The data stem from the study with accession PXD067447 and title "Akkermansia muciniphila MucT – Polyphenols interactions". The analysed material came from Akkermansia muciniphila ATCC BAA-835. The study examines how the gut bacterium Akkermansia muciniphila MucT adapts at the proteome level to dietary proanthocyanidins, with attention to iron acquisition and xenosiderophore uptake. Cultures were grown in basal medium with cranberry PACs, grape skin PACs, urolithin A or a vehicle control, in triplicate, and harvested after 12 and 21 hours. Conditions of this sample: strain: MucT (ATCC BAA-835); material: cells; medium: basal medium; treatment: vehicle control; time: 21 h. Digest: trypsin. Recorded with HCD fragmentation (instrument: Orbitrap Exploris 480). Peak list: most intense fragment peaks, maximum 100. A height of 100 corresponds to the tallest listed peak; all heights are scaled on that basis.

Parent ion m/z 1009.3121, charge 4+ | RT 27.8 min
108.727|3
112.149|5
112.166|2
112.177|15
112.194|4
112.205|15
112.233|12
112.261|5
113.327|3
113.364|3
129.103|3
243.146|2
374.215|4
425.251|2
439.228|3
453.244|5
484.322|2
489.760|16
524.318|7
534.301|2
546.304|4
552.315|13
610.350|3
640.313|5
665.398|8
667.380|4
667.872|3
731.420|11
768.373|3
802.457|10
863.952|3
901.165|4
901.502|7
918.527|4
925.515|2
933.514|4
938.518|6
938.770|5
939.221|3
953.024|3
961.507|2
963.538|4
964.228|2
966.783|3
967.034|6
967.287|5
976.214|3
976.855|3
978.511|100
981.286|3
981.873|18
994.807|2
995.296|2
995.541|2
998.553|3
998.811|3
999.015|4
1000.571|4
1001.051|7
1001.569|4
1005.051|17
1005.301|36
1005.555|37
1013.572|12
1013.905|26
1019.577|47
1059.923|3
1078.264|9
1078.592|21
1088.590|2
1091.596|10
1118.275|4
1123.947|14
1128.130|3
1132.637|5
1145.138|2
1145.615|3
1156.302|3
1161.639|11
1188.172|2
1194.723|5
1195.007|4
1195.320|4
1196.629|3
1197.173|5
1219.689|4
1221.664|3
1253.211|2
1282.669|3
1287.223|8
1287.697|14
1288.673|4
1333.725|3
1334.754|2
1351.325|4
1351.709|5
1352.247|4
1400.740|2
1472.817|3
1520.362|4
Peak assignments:
mz,ion
243.15,int KN
374.22,y4
425.25,a6
453.24,b6
484.32,int KNKI
489.76,y9 2+
524.32,a7
534.30,b7-H2O
546.30,y10 2+
552.32,b7
610.35,y11 2+
640.31,y6
665.40,b8
667.38,y12 2+
731.42,y13 2+
768.37,y7
802.46,b9
901.17,b27 3+
901.50,b27 3+ 13C
966.78,y37 4+
967.03,b20 2+
978.51,y9
981.87,b29 3+
1005.05,p-NH3 4+
1005.30,p-NH3 4+ 13C
1005.56,p-NH3 4+ 13C2
1019.58,b30 3+
1078.26,y30 3+
1078.59,y30 3+ 13C
1091.60,y10
1123.95,y31 3+
1145.62,b13
1161.64,y32 3+
1219.69,y11
1282.67,b14
1333.73,y12
1520.36,b30-NH3 2+
Peptide: LGGGPAVIHGTANHPNLVARLEIVADKNKIPLQHEAAGR
Confidence in the match: strong
Elemental formula: C177H293N57O51
Precursor error: +2.6 ppm
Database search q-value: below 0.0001
Organism: Akkermansia muciniphila
Measured neutral mass: 4033.219 Da